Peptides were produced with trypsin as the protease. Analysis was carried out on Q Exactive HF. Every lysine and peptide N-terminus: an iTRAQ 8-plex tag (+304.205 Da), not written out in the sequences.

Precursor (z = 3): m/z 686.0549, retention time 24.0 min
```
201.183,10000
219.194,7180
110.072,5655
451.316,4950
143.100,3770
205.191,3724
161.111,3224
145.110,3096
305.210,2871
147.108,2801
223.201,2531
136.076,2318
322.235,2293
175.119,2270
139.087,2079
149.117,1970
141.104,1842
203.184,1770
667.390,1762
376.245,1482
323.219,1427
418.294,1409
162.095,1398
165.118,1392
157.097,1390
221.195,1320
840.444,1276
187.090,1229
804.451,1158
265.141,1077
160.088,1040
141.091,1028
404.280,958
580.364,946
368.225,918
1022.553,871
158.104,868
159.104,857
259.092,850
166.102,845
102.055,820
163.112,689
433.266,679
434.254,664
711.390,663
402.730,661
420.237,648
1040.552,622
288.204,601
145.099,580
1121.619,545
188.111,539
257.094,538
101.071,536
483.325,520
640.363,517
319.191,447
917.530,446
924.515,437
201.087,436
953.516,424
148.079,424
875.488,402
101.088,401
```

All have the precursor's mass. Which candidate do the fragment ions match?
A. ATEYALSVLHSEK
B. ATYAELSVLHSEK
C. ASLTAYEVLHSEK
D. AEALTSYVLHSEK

ATYAELSVLHSEK, choice B. How many b and y ions does each candidate match? 10 for A, 12 for B, 8 for C and 8 for D.

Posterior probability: 99%
Annotated peaks:
110.072 imm. H
451.316 y1
305.210 tag ion
136.076 imm. Y
667.390 y3
376.245 b1
840.444 b5
804.451 y4
580.364 y2
1022.553 b7-H2O
102.055 imm. E
711.390 b4
402.730 y4(2+)
1040.552 b7
1121.619 b8-H2O
640.363 b3
917.530 y5
953.516 b6